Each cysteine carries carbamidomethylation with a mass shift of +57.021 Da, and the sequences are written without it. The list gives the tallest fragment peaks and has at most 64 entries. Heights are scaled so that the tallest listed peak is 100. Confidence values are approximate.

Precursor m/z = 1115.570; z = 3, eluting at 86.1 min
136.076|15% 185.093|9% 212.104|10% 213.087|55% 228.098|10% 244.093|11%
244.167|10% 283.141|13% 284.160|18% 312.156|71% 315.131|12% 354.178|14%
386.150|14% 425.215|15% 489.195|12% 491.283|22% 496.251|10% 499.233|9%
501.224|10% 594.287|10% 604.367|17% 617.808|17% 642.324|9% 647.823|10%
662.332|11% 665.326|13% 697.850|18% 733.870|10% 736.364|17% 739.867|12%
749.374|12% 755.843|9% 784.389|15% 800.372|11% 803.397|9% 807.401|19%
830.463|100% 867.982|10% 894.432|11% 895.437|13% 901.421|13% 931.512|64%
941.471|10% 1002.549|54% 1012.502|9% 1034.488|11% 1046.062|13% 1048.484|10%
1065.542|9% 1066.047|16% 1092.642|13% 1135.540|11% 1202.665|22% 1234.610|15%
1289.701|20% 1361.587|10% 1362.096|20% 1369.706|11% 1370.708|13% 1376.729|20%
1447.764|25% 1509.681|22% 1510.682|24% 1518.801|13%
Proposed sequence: [Acetyl]-NGVPGGAAAASSATVAAASATTAASSSLATPELGSSLK (0.90)
Theoretical neutral mass: 3343.6743 Da
Matched intensity: 37%
Bond coverage: 11 of 37
Source protein: WD repeat-containing protein 26 (WDR26, Q9H7D7)
Protein's organism: Homo sapiens
Order not shown by the fragments: N1-S11, S12-T22, S27-L28, P31-E32, G34-K38
Fragment assignments:
491.283  y5
604.367  y6
830.463  y8
931.512  y9
1002.549  y10
1202.665  y12
1289.701  y13
1376.729  y14
1447.764  y15
1518.801  y16
895.437  b11
212.104  int(PGG)
283.141  int(PGGA)
354.178  int(PGGAA)
425.215  int(PGGAAA)

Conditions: Derived from Homo sapiens. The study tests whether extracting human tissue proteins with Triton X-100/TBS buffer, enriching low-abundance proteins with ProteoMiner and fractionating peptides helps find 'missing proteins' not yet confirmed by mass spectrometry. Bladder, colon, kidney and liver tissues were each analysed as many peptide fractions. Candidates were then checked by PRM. The sample: material: bladder tissue; method: LC-MS/MS, Q Exactive HF. Spectra were acquired by HCD fragmentation.